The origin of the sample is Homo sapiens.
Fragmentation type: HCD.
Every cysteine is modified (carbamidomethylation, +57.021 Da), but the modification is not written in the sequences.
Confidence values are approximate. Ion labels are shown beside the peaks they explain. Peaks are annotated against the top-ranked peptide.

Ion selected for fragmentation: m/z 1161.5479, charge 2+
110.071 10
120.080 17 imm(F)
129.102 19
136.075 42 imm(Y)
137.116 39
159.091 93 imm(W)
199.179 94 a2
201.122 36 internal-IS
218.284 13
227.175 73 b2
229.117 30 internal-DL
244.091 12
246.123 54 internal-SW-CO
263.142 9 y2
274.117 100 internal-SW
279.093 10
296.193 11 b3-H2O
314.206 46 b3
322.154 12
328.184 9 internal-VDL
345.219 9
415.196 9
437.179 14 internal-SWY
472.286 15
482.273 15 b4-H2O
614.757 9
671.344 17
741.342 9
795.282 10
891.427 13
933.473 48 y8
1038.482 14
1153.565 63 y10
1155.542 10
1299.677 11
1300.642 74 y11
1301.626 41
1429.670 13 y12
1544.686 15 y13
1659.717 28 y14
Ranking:
  LISWYDN[Deamidated]EFGYSNRVVDLM (confidence 0.80)
  LISWYDNEFGYSNRVVDLM picked at isotope +1 (confidence 0.10)
Organism: Homo sapiens | Neutral mass: 2321.081 Da